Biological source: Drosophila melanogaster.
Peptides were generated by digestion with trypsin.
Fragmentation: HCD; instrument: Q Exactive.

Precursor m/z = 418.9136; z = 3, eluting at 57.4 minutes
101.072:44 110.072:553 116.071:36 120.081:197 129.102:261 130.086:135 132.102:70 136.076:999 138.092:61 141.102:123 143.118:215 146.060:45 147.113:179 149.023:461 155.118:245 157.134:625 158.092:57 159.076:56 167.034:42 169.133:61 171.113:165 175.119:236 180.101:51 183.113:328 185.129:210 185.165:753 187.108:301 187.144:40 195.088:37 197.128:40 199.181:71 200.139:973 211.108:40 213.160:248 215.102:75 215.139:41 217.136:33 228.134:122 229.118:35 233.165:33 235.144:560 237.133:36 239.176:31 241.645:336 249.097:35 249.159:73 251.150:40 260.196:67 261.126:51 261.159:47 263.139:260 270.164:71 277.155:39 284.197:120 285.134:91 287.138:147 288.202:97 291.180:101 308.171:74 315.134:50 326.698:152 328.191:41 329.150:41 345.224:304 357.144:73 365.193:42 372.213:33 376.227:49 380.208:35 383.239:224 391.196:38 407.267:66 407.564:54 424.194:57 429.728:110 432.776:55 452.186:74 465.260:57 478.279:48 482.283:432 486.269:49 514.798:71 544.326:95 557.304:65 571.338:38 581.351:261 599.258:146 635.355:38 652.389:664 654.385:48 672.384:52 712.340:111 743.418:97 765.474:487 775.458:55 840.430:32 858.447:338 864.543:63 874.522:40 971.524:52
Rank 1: NLYVIAVHGIR [0.99]
PTMs: none
Elemental formula: C58H95N17O14
Share of listed intensity explained: 63%
Order not fixed by the main ion series: N1-L2
Assigned peaks: y1+ +R 175.119 | y2+ +I 288.202 | y3+ +G 345.224 | y4+ +H 482.283 | y4++ 241.645 | y5+ +V 581.351 | y5++ 291.180 | y6+ +A 652.389 | y6++ 326.698 | y7+ +I 765.474 | y7++ 383.239 | y8+ +V 864.543 | y8++ 432.776 | b2+ +NL 228.134 | b3+ +Y 391.196 | y1-NH3+ 158.092 | y4-NH3+ 465.260 | b2-NH3+ 211.108 | a2+ 200.139 | internal AV-CO 143.118 | internal IA-CO 157.134 | internal AV 171.113 | internal IA 185.129 | internal VI-CO 185.165 | internal HG 195.088 | internal VI 213.160 | internal YV-CO 235.144 | internal VH 237.133 | internal LY-CO 249.159 | internal YV 263.139 | internal LY 277.155 | internal VIA 284.197 | internal AVH 308.171 | internal AVHG 365.193 | H immonium 110.072 | Y immonium 136.076